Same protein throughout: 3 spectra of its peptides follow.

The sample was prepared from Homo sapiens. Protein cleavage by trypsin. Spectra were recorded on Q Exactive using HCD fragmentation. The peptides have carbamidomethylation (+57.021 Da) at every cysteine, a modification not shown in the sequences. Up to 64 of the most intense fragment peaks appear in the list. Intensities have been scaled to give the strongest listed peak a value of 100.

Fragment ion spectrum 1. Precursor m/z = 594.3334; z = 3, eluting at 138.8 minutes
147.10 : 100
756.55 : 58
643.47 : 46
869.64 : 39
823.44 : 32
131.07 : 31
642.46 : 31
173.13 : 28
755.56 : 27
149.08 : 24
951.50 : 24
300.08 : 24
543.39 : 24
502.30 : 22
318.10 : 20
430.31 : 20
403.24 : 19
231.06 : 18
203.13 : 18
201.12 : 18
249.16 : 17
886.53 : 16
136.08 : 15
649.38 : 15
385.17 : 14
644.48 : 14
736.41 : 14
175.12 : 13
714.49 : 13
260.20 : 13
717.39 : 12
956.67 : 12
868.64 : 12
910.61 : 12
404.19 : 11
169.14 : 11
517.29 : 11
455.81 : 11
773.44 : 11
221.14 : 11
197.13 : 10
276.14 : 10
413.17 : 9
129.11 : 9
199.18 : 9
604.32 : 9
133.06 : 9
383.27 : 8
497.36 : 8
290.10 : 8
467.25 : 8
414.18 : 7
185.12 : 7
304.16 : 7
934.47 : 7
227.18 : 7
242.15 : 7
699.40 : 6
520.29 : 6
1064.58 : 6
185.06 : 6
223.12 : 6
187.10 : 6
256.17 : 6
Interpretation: SLFQQLIQSSFVVER
Certainty: very high, 99%
Competing matches: none in contention
Marked peaks: 173.13 a2, 175.12 y1, 201.12 b2, 304.16 y2, 403.24 y3, 467.25 y8-H2O++, 502.30 y4, 517.29 int(LFQQ), 604.32 b5, 649.38 y5, 699.40 b6-H2O, 717.39 b6, 736.41 y6, 823.44 y7, 934.47 y8-NH3, 951.50 y8, 1064.58 y9

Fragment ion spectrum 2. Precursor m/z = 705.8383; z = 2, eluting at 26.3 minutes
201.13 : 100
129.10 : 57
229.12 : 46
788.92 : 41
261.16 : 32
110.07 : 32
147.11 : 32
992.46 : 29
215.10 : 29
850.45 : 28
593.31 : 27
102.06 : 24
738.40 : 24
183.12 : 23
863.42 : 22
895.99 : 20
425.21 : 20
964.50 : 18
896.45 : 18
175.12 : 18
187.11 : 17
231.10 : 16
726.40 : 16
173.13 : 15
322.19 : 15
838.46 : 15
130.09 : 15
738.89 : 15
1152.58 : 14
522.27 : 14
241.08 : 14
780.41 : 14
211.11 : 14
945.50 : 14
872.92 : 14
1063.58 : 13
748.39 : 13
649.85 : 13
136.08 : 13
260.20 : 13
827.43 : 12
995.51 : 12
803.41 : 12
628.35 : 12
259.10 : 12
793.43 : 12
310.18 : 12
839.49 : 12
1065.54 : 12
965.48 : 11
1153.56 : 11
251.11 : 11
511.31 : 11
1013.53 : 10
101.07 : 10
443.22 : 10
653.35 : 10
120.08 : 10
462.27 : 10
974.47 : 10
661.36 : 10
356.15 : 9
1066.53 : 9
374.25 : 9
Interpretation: EESTNGSLAAEFR
Certainty: very high, 99%
Competing matches: none in contention
Marked peaks: 102.06 a1, 120.08 imm F, 175.12 y1, 231.10 a2, 241.08 b2-H2O, 259.10 b2, 322.19 y2, 522.27 y4, 593.31 y5, 793.43 y7, 850.45 y8, 964.50 y9, 1065.54 y10, 1152.58 y11

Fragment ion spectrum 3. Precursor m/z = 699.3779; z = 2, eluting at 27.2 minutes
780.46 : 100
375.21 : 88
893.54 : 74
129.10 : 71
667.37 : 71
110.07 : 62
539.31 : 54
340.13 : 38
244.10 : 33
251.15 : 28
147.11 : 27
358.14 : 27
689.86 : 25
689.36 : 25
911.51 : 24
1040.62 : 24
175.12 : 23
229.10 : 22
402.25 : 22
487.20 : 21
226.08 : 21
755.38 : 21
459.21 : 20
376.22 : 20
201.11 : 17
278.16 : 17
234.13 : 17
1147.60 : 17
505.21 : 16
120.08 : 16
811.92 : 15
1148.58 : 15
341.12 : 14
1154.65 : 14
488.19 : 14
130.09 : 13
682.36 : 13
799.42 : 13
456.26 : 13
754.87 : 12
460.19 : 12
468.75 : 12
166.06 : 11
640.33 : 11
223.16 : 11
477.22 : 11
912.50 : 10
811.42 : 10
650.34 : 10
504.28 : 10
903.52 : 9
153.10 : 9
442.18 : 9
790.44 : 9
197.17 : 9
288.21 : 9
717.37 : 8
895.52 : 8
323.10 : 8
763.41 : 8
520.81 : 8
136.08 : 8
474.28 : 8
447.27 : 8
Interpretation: ENNFLLQHNIR
Certainty: very high, 99%
Competing matches: none in contention
Marked peaks: 110.07 imm H, 120.08 imm F, 175.12 y1, 226.08 b2-H2O, 244.10 b2, 288.21 y2, 340.13 b3-H2O, 341.12 b3-NH3, 358.14 b3, 402.25 y3, 447.27 y7++, 477.22 a4, 487.20 b4-H2O, 488.19 b4-NH3, 505.21 b4, 520.81 y8++, 539.31 y4, 650.34 y5-NH3, 667.37 y5, 780.46 y6, 893.54 y7, 1040.62 y8, 1154.65 y9

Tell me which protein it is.
Signal transducer and activator of transcription 1-alpha/beta (STAT1, P42224).

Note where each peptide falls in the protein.
ENNFLLQHNIR (74-84), SLFQQLIQSSFVVER (307-321), EESTNGSLAAEFR (393-405).

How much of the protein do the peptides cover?
39 of 750 residues (5%).